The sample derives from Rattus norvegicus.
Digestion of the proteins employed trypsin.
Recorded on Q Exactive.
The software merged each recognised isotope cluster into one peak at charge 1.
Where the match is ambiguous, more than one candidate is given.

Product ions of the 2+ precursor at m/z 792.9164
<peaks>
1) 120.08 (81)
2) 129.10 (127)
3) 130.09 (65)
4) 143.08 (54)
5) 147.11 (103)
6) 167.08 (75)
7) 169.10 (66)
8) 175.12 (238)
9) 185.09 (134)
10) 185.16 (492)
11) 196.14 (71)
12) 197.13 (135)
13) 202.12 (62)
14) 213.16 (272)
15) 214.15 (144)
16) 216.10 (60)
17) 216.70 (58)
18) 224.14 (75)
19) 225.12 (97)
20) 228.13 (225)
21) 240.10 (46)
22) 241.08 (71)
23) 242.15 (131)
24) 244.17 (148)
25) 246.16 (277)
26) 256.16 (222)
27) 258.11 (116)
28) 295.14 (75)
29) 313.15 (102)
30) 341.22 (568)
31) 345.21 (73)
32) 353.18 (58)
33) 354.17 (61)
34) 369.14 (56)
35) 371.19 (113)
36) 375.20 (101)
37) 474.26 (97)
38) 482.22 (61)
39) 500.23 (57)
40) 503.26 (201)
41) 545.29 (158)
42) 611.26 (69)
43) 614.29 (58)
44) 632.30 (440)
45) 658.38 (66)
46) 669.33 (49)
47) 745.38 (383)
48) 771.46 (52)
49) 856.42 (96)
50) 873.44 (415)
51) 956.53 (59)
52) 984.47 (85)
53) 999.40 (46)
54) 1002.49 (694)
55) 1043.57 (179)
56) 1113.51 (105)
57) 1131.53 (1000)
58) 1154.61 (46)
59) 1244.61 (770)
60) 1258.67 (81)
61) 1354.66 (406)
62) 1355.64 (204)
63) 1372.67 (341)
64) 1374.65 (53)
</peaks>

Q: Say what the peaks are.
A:
mz,ion
175.12,y1 +R
246.16,y2 +A
375.20,y3 +E
503.26,y4 +Q
632.30,y5 +E
745.38,y6 +I
873.44,y7 +Q
1002.49,y8 +E
1131.53,y9 +E
1244.61,y10 +L
1372.67,y11 +Q
213.16,b2 +IV
341.22,b3 +Q
614.29,y5-H2O
856.42,y7-NH3
984.47,y8-H2O
1113.51,y9-H2O
1354.66,y11-H2O
1355.64,y11-NH3
185.16,a2
214.15,internal QL-CO
228.13,internal VQ
240.10,internal EQ-H2O
242.15,internal QL
258.11,internal EQ
353.18,internal QLE-H2O
371.19,internal QLE
500.23,internal QLEE

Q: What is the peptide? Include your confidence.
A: {"IVQLEEQIEQEAR": "99%"}

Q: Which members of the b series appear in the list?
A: b2 and b3.

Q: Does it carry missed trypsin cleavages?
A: Missed sites: 0.